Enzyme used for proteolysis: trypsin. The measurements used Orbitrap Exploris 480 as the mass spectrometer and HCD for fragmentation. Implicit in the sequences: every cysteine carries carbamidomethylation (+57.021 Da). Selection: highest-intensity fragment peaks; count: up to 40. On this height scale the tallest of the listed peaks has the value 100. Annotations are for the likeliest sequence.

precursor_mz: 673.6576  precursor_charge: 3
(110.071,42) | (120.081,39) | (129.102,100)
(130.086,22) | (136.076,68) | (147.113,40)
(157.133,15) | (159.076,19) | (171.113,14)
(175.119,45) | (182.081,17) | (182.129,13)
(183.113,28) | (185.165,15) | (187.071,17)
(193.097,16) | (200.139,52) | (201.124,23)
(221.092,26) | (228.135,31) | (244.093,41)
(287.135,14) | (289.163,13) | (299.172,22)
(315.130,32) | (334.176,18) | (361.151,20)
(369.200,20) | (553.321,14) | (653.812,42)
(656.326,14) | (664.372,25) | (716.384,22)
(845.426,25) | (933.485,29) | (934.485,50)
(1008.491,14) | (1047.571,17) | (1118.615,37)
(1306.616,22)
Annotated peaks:
y1 +R 175.119
y3 +GH 369.200
y5 +AI 553.321
y6 +Y 716.384
y7 +E 845.426
y8 +Y 1008.491
y11 +PSN 1306.616
y11(2+) 653.812
b2 +AD 187.071
b3 +G 244.093
b4 +A 315.130
a2 159.076
a4 287.135
immonium H 110.071
immonium Y 136.076
Leading candidate: ADGAIVGEPSNYEYAIGHR
ID confidence: 99%
Modifications: none | Formula: C88H131N25O30 | Monoisotopic mass: 2017.9494 Da | Precursor error: +0.8 ppm | Cleavages seen: 10 of 18